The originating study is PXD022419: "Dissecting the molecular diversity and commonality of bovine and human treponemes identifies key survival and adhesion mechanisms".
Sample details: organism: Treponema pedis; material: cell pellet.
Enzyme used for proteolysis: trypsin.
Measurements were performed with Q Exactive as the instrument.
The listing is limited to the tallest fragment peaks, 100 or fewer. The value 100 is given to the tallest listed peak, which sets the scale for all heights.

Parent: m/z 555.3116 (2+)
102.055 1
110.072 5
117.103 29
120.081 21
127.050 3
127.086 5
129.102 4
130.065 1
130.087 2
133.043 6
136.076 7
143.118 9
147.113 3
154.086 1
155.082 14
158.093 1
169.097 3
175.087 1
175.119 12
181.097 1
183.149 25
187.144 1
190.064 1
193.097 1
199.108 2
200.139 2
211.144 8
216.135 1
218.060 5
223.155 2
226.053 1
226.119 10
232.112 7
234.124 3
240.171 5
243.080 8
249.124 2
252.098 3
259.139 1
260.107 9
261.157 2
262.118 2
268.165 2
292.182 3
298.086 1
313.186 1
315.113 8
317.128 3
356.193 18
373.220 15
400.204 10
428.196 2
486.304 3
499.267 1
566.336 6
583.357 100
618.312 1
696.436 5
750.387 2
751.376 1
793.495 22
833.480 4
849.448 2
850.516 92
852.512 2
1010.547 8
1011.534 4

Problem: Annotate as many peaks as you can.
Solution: 175.119 y1, 373.220 y3, 486.304 y4, 583.357 y5, 292.182 y5^2, 696.436 y6, 793.495 y7, 850.516 y8, 1010.547 y9, 260.107 b2, 317.128 b3, 158.093 y1-17, 259.139 y2-17, 356.193 y3-17, 566.336 y5-17, 232.112 a2, 127.086 GP-28 internal, 155.082 GP internal, 181.097 PT-18 internal, 183.149 PI-28 internal, 190.064 C[+57.0215]G-28 internal, 199.108 PT internal, 211.144 PI internal, 218.060 C[+57.0215]G internal, 268.165 GPI internal, 315.113 C[+57.0215]GP internal, 428.196 C[+57.0215]GPI internal, 133.043 C(cam) immonium

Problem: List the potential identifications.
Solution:
* VC[+57.0215]GPIPLPTR	99%

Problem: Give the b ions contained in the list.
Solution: b2 and b3.

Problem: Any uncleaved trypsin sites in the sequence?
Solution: It has none.